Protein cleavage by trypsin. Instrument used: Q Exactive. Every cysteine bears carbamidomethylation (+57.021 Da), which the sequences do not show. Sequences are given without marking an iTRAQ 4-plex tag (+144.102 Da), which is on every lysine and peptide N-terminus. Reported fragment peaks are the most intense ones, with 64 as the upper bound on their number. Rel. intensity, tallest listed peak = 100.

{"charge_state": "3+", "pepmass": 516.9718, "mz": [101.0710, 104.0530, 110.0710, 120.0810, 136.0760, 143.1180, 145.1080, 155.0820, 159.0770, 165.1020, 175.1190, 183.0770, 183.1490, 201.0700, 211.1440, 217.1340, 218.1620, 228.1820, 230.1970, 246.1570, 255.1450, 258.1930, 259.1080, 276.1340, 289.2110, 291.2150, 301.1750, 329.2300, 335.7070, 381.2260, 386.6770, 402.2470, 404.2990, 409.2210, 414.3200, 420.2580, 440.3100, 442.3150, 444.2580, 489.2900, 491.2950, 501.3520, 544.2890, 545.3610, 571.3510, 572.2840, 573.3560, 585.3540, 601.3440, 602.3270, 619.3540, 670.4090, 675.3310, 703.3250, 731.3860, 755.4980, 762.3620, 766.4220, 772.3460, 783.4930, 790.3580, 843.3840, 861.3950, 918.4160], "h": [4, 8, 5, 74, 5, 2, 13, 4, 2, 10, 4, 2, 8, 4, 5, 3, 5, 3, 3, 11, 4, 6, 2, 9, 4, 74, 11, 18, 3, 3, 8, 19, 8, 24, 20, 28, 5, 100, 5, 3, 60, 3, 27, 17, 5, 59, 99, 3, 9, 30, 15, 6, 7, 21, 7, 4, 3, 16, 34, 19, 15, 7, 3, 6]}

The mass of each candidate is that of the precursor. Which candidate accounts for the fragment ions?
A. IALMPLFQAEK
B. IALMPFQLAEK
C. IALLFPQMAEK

A, i.e. IALMPLFQAEK.

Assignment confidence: 99%
Peak labels:
291.2150,y1
420.2580,y2
491.2950,y3
619.3540,y4
766.4220,y5
258.1930,b1
329.2300,b2
442.3150,b3
573.3560,b4
670.4090,b5
783.4930,b6
402.2470,y2-H2O
601.3440,y4-H2O
602.3270,y4-NH3
301.1750,y4-H2O^2
230.1970,a1
414.3200,a3
545.3610,a4
755.4980,a6
183.1490,internal PL-CO
211.1440,internal PL
276.1340,internal FQ
101.0710,imm(Q)
104.0530,imm(M)
120.0810,imm(F)
145.1080,whole tag